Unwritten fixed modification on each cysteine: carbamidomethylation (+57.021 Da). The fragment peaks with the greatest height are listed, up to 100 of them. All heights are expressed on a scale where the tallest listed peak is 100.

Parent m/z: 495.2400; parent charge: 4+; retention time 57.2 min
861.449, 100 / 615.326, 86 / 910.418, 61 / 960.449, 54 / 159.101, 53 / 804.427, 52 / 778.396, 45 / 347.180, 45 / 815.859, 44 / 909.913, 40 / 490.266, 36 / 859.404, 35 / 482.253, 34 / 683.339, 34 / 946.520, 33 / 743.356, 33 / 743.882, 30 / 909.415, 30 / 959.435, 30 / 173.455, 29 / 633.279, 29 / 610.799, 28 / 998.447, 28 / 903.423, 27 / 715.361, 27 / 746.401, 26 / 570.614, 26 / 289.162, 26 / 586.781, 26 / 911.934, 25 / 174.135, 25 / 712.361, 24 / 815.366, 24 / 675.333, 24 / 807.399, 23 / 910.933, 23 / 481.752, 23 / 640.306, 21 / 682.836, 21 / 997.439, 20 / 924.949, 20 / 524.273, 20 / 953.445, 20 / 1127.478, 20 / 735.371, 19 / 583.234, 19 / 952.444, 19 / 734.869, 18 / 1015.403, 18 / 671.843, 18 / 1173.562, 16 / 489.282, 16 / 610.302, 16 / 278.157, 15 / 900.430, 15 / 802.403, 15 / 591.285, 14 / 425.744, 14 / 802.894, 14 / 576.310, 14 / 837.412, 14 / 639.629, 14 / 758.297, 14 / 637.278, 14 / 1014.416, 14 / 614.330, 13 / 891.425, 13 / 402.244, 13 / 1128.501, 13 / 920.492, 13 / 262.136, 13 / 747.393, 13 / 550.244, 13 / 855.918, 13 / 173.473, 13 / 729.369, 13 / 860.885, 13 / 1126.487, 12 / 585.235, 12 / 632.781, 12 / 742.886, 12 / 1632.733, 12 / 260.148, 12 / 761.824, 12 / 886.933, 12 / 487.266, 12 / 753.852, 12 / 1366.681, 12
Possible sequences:
#1 RDLSSSSGLGLHDSSSNMK (0.99)
Explained intensity: 18%; Backbone bonds with an ion: 13 of 18; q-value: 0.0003; Source protein: [F-actin]-monooxygenase MICAL3 (Mical3, Q8CJ19); Order taken from the database: S6-G8, G10-H12
Assigned peaks:
- y2+ +MK, 278.157
- z2+ +MK, 262.136
- z5+ +SSN, 550.244
- z6+ +S, 637.278
- z11++, 586.781
- z18++, 903.423
- c1+ +R, 174.135
- c2+ +D, 289.162
- c3+ +L, 402.244
- c4+ +S, 489.282
- c5+ +S, 576.310
- c8+ +SSG, 807.399
- c9+ +L, 920.492
- c12++ +GLH, 614.330
- c13++ +D, 671.843
- c14++ +S, 715.361
- c16++ +SS, 802.403
- c17++ +N, 859.404
- c18++ +M, 924.949
- z11+H+, 1173.562

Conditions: Organism: Mus musculus. Sample details: run type: fraction series; strain: C57BL/6; material: cerebellum; extract: synaptosome fraction; treatment: DSSO cross-linking; fraction: SCX fraction 19. Proteins were digested with trypsin. Spectra were recorded on LTQ Orbitrap Elite using ETD fragmentation.